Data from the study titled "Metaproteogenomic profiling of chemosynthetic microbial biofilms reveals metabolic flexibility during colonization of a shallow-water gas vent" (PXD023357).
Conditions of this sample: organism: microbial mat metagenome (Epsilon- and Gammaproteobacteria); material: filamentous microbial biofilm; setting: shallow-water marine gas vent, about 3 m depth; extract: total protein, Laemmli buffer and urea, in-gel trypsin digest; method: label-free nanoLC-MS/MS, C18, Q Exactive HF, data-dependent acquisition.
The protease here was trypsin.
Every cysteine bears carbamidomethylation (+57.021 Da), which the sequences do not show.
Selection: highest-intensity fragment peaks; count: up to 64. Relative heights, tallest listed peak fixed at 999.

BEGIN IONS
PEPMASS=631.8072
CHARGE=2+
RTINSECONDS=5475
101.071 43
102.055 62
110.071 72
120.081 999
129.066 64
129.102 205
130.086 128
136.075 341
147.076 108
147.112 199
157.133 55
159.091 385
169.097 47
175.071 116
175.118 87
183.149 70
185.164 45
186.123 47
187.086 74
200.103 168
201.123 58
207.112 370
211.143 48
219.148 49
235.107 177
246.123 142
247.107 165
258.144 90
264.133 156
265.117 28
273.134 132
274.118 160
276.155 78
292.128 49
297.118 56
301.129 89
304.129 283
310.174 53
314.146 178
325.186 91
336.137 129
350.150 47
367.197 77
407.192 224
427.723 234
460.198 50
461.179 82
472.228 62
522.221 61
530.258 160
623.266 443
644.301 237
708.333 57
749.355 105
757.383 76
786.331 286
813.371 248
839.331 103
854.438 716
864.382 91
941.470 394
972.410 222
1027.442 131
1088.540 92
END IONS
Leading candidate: SSFSPINYGYK, 0.99
Calculated monoisotopic mass: 1261.5979 Da
Precursor error: +1.5 ppm
Backbone bonds with an ion: 9 of 10
Measured neutral mass: 1261.600 Da
Residues whose order the peaks leave open: none
Matched peaks:
ion	m/z
imm. F	120.081
y1-H2O	129.102
y1-NH3	130.086
imm. Y	136.075
a2	147.076
y1	147.112
b2	175.071
internal-PI-CO	183.149
internal-SF-CO	207.112
internal-PI	211.143
internal-SF	235.107
b3-H2O	304.129
y2	310.174
internal-PIN	325.186
y3	367.197
y7²⁺	427.723
y4	530.258
y5	644.301
internal-PINYGY	708.333
y6	757.383
y7	854.438
y8	941.470
y9	1088.540
Apparently also in the isolation window: QYWYTDMEK (2+), giving y2 276.155, b2 292.128, y3 407.192, y4 522.221, y5 623.266, y6 786.331, y7 972.410